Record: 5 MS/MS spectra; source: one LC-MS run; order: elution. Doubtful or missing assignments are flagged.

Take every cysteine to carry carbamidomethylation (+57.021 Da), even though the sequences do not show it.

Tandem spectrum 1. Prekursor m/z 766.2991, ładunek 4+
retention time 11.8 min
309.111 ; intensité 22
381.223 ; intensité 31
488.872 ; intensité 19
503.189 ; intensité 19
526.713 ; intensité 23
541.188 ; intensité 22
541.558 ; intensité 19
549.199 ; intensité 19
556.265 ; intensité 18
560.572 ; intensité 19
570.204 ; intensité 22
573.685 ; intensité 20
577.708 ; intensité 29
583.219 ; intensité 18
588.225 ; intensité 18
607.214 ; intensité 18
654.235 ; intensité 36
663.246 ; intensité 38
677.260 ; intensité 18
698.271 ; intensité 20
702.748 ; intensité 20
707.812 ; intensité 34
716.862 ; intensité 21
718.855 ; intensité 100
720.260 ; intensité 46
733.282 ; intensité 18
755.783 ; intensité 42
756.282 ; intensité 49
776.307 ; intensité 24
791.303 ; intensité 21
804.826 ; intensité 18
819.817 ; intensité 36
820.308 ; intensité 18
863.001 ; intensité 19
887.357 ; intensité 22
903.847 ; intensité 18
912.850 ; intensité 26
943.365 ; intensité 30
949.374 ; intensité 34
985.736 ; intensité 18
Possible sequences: no peptide assigned

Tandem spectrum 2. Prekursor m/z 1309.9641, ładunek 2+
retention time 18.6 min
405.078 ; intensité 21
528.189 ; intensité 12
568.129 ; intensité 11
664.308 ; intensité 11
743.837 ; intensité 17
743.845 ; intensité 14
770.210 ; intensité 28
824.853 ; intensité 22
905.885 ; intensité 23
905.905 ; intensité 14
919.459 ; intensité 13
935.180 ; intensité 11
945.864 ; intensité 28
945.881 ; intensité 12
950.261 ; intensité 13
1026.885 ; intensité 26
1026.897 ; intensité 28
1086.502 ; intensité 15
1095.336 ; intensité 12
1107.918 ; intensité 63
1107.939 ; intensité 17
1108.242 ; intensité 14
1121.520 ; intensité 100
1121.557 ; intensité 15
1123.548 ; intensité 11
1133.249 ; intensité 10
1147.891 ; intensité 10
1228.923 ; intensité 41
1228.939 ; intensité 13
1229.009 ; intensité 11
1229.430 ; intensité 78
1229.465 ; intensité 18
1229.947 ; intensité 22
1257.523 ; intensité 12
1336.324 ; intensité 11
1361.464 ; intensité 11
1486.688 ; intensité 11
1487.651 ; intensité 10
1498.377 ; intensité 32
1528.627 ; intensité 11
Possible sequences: no peptide assigned

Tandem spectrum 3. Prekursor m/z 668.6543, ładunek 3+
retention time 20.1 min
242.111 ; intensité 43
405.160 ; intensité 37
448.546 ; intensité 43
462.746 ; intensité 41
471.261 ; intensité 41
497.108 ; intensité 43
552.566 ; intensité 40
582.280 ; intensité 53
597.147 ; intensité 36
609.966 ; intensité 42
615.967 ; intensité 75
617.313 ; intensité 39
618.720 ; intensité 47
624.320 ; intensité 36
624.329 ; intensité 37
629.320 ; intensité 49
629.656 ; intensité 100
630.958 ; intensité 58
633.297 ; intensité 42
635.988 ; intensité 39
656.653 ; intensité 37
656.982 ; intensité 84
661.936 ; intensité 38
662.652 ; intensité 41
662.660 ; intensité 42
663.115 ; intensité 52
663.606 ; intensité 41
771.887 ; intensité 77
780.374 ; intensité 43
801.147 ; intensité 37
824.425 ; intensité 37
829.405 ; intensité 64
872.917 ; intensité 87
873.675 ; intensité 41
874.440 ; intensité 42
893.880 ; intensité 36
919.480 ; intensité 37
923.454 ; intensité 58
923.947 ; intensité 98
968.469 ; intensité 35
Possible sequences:
1. ASTSDY(+79.97)QVISDRQTPKK (uncertain)
2. ASTSDYQVISDRQT(+79.97)PKK (outside chance)
3. ASTSDYQVIS(+79.97)DRQTPKK (outside chance)
The fragments leave the site open.
Assigned peaks, taking the likeliest candidate: {"771.887": "y12²⁺", "829.405": "y13²⁺", "872.917": "y14²⁺", "582.280": "y14³⁺", "923.454": "y15²⁺", "615.967": "y15³⁺", "471.261": "y8-H2O²⁺", "242.111": "b3-H2O", "635.988": "parent-H3PO4³⁺", "662.652": "parent-H2O³⁺"}

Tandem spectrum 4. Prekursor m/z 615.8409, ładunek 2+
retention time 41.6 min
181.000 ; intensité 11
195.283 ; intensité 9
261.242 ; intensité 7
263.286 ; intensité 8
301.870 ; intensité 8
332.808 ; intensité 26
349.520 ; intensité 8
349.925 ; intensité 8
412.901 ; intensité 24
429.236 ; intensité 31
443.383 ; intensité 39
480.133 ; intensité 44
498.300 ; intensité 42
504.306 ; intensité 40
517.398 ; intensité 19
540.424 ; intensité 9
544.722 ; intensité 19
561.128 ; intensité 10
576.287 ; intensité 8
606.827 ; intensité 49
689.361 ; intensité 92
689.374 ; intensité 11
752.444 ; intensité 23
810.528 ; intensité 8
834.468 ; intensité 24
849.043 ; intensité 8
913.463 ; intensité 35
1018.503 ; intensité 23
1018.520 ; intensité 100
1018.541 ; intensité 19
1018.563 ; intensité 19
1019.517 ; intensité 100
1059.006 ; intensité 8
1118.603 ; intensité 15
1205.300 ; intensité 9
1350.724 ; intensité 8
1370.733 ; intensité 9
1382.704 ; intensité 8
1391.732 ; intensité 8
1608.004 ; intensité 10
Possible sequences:
1. LVSELWDAGIK (uncertain)
Assigned peaks: {"689.361": "y6", "1018.520": "y9", "429.236": "b4", "913.463": "y8-H2O", "606.827": "parent-H2O²⁺", "1019.517": "y9 iso1"}

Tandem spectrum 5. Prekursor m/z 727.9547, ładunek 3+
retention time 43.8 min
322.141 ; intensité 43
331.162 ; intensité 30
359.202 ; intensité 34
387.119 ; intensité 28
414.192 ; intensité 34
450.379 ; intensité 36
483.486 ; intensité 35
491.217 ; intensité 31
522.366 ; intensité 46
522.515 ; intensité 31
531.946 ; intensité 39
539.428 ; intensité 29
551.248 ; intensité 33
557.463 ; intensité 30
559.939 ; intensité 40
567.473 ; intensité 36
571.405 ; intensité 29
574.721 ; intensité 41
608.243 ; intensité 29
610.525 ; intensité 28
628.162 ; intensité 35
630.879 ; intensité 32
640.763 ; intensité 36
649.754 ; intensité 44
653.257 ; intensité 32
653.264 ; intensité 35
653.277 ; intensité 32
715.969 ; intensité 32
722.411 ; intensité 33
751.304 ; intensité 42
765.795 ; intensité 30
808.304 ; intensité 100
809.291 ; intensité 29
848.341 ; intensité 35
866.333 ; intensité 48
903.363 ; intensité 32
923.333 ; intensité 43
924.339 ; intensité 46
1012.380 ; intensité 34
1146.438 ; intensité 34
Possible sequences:
1. SAAEMYGSSFDLDY(+79.97)DFQR (probable)
Monoisotopic mass: 2180.8398 Da
Error: +1.1 ppm
Assigned peaks: {"808.304": "y5", "923.333": "y6", "649.754": "y9²⁺", "1012.380": "y16²⁺", "653.257": "b6", "1146.438": "b11", "640.763": "y9-H2O²⁺", "903.363": "y14-H2O²⁺", "866.333": "b9-H2O", "322.141": "internal SSF", "924.339": "y6 iso1"}

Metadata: Sample: Homo sapiens. Enzymatic digestion was performed using trypsin.